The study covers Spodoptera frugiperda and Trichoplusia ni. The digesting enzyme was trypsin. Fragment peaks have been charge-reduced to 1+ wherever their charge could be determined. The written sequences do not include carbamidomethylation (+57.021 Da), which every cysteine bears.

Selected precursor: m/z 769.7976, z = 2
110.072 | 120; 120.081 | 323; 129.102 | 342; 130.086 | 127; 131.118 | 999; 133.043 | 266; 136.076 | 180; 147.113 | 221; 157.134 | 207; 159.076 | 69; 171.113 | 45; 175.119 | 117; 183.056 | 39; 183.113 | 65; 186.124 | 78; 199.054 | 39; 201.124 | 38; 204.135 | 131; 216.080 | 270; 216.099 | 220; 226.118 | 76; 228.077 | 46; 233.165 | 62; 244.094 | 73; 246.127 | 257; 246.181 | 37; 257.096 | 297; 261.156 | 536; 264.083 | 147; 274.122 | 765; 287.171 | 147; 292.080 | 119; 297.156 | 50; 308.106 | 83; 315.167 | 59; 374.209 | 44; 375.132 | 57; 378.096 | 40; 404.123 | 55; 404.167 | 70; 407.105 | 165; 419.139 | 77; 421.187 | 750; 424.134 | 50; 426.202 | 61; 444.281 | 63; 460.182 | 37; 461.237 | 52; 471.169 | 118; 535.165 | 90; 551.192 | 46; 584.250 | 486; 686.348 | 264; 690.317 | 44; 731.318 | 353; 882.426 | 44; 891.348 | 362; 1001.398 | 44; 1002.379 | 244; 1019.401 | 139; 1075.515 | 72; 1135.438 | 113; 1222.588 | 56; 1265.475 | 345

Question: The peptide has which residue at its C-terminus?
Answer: Lysine [K].

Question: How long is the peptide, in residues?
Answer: It contains 12 residues.

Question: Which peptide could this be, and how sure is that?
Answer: LCMDQCFYCGGK
Confidence: 99%

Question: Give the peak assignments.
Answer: [(120.081, "F immonium"), (129.102, "y1-H2O"), (130.086, "y1-NH3"), (133.043, "C(cam) immonium"), (136.076, "Y immonium"), (147.113, "y1"), (186.124, "y2-H2O"), (204.135, "y2"), (216.099, "internal DQ-CO"), (244.094, "internal DQ"), (246.127, "a2"), (261.156, "y3"), (264.083, "internal CM-CO"), (274.122, "b2"), (292.080, "internal CM"), (308.106, "internal CF"), (375.132, "internal MDQ"), (404.123, "internal DQC"), (407.105, "internal CMD"), (421.187, "y4"), (471.169, "internal CFY"), (535.165, "internal CMDQ"), (551.192, "internal DQCF"), (584.250, "y5"), (731.318, "y6"), (891.348, "y7"), (1002.379, "y8-NH3"), (1019.401, "y8"), (1265.475, "y10")]

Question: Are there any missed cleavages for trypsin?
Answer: No.

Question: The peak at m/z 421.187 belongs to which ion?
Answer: For m/z 421.187, the assignment is y4: the last 4 residues (CGGK), charge 1+.

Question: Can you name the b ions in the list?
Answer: b2.

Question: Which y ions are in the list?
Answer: y1, y2, y3, y4, y5, y6, y7, y8 and y10.